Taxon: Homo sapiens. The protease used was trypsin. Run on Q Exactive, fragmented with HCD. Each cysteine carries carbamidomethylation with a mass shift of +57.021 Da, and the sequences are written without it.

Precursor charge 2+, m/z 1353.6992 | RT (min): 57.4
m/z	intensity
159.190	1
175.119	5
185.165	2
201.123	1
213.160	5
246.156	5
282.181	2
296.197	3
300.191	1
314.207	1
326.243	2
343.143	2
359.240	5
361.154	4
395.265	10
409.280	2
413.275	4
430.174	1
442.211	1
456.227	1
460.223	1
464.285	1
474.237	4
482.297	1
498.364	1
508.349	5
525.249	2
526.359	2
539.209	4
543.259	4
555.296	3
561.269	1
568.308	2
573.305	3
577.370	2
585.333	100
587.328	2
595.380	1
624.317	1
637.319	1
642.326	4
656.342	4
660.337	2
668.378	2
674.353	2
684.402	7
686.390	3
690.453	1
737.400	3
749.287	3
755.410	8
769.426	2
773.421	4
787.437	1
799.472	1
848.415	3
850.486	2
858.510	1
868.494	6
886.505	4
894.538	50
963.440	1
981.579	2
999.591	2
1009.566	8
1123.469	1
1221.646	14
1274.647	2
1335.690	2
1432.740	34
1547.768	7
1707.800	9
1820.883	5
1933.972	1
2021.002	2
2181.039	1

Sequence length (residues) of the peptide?
Residue count: 24.

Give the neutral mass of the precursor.
2705.384 Da, where the mass equals 2 times (m/z − 1.00728).

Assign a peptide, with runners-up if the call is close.
VLLSICSLLCDPNPDDPLVPEIAR
Assignment confidence: 0.99
Competing matches: none

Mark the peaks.
| m/z | ion |
|---|---|
| 175.12 | y1 |
| 185.17 | a2 |
| 201.12 | int(LS) |
| 213.16 | b2 |
| 246.16 | y2 |
| 296.20 | int(LLS-H2O) |
| 314.21 | int(LLS) |
| 326.24 | b3 |
| 343.14 | int(SIC-H2O) |
| 359.24 | y3 |
| 361.15 | int(SIC) |
| 395.27 | b4-H2O |
| 413.28 | b4 |
| 474.24 | int(LSIC) |
| 498.36 | a5 |
| 508.35 | b5-H2O |
| 526.36 | b5 |
| 539.21 | int(PNPDD) |
| 568.31 | y5-NH3 |
| 585.33 | y5 |
| 637.32 | int(PDDPLV) |
| 668.38 | b6-H2O |
| 684.40 | y6 |
| 686.39 | b6 |
| 755.41 | b7-H2O |
| 773.42 | b7 |
| 858.51 | a8 |
| 868.49 | b8-H2O |
| 886.51 | b8 |
| 894.54 | y8 |
| 981.58 | b9-H2O |
| 999.59 | b9 |
| 1009.57 | y9 |
| 1221.65 | y11 |
| 1274.65 | b11 |
| 1335.69 | y12 |
| 1432.74 | y13 |
| 1547.77 | y14 |
| 1707.80 | y15 |
| 1820.88 | y16 |
| 1933.97 | y17 |
| 2021.00 | y18 |
| 2181.04 | y19 |

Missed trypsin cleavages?
No missed cleavages.

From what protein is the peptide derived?
Ubiquitin-conjugating enzyme E2 D2 (UBE2D2, P62837), residues 102 to 125; it is shared, with other genes numbering 1.

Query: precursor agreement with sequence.
By calculation the m/z is 1353.6957, which means an error of +2.6 ppm.

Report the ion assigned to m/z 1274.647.
m/z 1274.647: b11, the first 11 residues (VLLSICSLLCD), charge 1+.